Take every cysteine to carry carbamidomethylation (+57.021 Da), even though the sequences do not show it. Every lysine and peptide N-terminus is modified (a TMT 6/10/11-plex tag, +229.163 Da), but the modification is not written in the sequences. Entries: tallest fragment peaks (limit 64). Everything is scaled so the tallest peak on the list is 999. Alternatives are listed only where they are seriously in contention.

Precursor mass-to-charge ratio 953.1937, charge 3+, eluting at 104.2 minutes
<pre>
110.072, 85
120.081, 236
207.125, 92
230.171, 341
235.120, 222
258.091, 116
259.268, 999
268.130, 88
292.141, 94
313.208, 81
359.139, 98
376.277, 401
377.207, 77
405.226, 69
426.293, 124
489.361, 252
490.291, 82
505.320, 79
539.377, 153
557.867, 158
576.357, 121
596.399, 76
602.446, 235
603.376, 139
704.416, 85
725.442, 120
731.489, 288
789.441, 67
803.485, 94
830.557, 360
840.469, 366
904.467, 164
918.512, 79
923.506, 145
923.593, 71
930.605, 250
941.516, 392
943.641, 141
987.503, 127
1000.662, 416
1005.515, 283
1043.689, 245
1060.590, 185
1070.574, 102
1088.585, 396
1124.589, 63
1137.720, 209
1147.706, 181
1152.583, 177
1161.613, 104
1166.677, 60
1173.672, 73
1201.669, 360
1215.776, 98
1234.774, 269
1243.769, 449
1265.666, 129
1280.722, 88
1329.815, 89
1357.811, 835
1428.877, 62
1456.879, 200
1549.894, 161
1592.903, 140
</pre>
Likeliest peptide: M(ox)LLGEDTFLPCTPHGIVELLK, near certain
PTMs: oxidation on M1; Elemental formula: C124[13C]8H215N27[15N]2O36S2; Mass error: +2.0 ppm; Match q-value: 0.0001; Protein match: Bifunctional protein FolD (folD, P54382); Protein positions: 130-150; Taxon: Bacillus subtilis; Neutral mass: 2856.559 Da; Order taken from the database: G4-E5, P10-T12
Explained peaks: {"y1+": 376.28, "y2+": 489.36, "y3+": 602.45, "y4+": 731.49, "y5+": 830.56, "y6+": 943.64, "y7+": 1000.66, "y8+": 1137.72, "y9+": 1234.77, "y12+": 1592.90, "b1+": 377.21, "b2+": 490.29, "b3+": 603.38, "b5+": 789.44, "b6+": 904.47, "b7+": 1005.52, "b8+": 1152.58, "b9+": 1265.67, "y14-NH3++": 918.51, "b2-CH4SO+": 426.29, "b3-CH4SO+": 539.38, "b4-CH4SO+": 596.40, "b5-CH4SO+": 725.44, "b6-CH4SO+": 840.47, "b7-CH4SO+": 941.52, "b7-H2O+": 987.50, "b8-CH4SO+": 1088.59, "b9-CH4SO+": 1201.67, "a8+": 1124.59, "internal PHG": 292.14, "internal PCT": 359.14, "internal PHGI": 405.23, "imm. H": 110.07, "imm. F": 120.08, "cleaved tag": 230.17}

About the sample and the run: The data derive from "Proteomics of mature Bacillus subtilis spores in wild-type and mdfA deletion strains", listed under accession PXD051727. In terms of species, the sample is from Bacillus subtilis PY79. Experimental condition: strain: PY79; material: mature spores; extract: high pH reversed-phase peptide fraction; fraction: 6. The protease used was trypsin. The peptides were measured on Orbitrap Fusion.